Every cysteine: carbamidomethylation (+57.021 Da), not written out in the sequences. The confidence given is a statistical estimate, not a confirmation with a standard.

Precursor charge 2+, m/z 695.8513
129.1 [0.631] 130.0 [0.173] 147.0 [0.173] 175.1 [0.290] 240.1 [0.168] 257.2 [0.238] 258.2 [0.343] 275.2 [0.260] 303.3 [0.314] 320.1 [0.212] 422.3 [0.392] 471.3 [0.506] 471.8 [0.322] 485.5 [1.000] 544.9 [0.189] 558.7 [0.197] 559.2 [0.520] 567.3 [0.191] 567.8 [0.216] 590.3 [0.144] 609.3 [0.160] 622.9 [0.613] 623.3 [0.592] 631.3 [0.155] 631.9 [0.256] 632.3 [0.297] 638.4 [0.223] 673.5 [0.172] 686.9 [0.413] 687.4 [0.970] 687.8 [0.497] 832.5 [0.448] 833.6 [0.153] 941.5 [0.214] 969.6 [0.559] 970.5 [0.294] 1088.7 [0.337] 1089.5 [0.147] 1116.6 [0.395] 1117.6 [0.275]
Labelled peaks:
147.0 → y1
275.2 → y2
422.3 → y3
559.2 → y4
320.1 → b3
832.5 → b7
969.6 → b8
485.5 → b8++
1116.6 → b9
622.9 → b10++
129.1 → y1-H2O
257.2 → y2-H2O
303.3 → b3-NH3
941.5 → y7-NH3 or a8
686.9 → parent-H2O++
833.6 → b7 13C
970.5 → b8 13C
1117.6 → b9 13C
Call: [Gln->pyro-Glu]-QAHLRNEHFQK
Match confidence: 99%
Runners-up: nothing close
Molecular formula: C61H91N21O17
Precursor mass error: -1.5 ppm
Explained intensity: 52%
Backbone bonds with an ion: 5 of 10
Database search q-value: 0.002
Species: Homo sapiens
Precursor neutral mass: 1389.688 Da
Stretches of unproven order: Q1-H3, L4-E7

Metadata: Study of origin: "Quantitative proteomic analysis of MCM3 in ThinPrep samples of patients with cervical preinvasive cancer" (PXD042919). The sample analysed here came from Homo sapiens. The sample: material: cervical cytology cells (ThinPrep liquid-based sample); method: Orbitrap Fusion, DDA. The digesting enzyme was trypsin. Low-resolution MS/MS; allow 0.5 m/z on fragment masses.